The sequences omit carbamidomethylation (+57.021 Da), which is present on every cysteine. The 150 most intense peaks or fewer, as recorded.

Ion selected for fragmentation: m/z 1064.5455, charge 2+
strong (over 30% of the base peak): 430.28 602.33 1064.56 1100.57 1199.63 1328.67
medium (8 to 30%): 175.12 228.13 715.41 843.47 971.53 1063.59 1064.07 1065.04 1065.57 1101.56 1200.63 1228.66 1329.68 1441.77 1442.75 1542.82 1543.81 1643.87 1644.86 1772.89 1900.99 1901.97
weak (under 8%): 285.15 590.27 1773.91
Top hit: VQGAETTLEVQ[+0.9840]QQLGDGVVR
Confidence: 98%
Elemental formula: C89H150N26O34 | Bond coverage: 15 of 19 | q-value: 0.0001 | From protein: ATP synthase subunit beta (atpD, Q88BX4) | Species: Pseudomonas putida | Measured neutral mass: 2127.076 Da | Residues whose order the peaks leave open: V1-Q2, G15-D16, G17-V19
Explained peaks: 175.12: y1+; 228.13: b2+; 285.15: b3+; 430.28: y4+; 602.33: y6+; 715.41: y7+; 843.47: y8+; 971.53: y9+; 1100.57: y10+; 1199.63: y11+; 1200.63: y11+ iso1; 1328.67: y12+; 1329.68: y12+ iso1; 1441.77: y13+; 1542.82: y14+; 1543.81: y14+ iso1; 1643.87: y15+; 1644.86: y15+ iso1; 1772.89: y16+; 1900.99: y18+

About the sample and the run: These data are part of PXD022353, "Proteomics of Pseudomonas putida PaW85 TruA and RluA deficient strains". Species sampled: Pseudomonas putida KT2440. Experimental condition: strain: PaW85 (KT2440 isogenic); material: whole cells; genotype: truA deletion; medium: M9 glucose + casamino acids; time: mid-log phase. The proteins had been digested by trypsin. Instrument of acquisition: LTQ Orbitrap XL.